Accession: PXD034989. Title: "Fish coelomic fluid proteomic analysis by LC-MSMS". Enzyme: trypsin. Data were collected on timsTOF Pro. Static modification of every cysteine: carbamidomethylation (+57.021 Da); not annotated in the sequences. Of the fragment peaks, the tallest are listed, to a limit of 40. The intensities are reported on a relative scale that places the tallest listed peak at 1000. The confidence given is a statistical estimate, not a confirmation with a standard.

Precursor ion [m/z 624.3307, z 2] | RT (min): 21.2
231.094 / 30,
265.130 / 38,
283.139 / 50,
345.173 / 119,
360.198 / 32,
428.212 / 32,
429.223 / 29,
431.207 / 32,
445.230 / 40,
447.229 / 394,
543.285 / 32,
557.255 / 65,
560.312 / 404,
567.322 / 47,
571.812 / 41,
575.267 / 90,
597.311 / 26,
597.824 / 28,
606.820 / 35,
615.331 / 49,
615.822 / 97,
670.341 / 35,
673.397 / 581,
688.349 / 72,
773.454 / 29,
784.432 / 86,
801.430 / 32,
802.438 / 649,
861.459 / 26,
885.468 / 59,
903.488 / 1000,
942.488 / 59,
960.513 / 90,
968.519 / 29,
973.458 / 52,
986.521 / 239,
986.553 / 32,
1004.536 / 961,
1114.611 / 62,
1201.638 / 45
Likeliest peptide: DKTTELISANR - 99%
Mods: none | Share of listed intensity explained: 89% | Backbone bonds with an ion: 7 of 10 | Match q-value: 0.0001 | Residues whose order the peaks leave open: D1-K2, A9-R11
Fragment ions:
231.094 / 30 [?],
265.130 / 38 [?],
283.139 / 50 [?],
345.173 / 119 [b3],
360.198 / 32 [y3],
428.212 / 32 [b4-H2O],
429.223 / 29 [y4-H2O],
431.207 / 32 [?],
445.230 / 40 [int TTEL],
447.229 / 394 [y4],
543.285 / 32 [y5-NH3],
557.255 / 65 [b5-H2O],
560.312 / 404 [y5],
567.322 / 47 [?],
571.812 / 41 [?],
575.267 / 90 [b5],
597.311 / 26 [?],
597.824 / 28 [?],
606.820 / 35 [?],
615.331 / 49 [parent-H2O 2+],
615.822 / 97 [parent-NH3 2+],
670.341 / 35 [b6-H2O],
673.397 / 581 [y6],
688.349 / 72 [b6],
773.454 / 29 [?],
784.432 / 86 [y7-H2O],
801.430 / 32 [b7],
802.438 / 649 [y7],
861.459 / 26 [?],
885.468 / 59 [y8-H2O],
903.488 / 1000 [y8],
942.488 / 59 [b9-NH3],
960.513 / 90 [?],
968.519 / 29 [?],
973.458 / 52 [?],
986.521 / 239 [y9-H2O],
986.553 / 32 [?],
1004.536 / 961 [y9],
1114.611 / 62 [y10-H2O],
1201.638 / 45 [?]